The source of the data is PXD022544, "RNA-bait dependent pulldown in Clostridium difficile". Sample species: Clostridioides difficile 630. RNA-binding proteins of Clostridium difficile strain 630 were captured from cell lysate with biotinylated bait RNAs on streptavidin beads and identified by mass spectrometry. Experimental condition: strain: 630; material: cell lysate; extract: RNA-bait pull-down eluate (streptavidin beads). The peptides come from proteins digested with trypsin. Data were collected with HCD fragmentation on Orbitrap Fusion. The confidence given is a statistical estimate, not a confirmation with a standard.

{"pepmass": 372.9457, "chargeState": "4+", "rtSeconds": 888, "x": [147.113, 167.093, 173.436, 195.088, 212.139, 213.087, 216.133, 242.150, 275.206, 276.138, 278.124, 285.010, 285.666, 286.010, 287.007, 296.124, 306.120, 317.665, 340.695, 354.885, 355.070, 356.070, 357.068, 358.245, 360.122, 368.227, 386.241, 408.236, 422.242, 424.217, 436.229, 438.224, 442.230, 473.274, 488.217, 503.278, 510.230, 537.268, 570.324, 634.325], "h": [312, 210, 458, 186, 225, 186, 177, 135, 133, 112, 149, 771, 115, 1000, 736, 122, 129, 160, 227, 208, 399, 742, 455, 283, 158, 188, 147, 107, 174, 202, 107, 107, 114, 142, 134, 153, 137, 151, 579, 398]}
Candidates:
1. FGSKLQGHPDM[Oxidation]KK, very likely
Modifications: oxidation on M11
Calculated mass: 1487.7555 Da
Explained intensity: 23%
Fragment ions:
* 147.11 = y1
* 275.21 = y2
* 285.67 = y5-CH4SO^2
* 317.67 = y5^2
* 358.25 = y3-CH4SO
* 422.24 = y3
* 473.27 = y4-CH4SO
* 537.27 = y4
* 570.32 = y5-CH4SO
* 634.33 = y5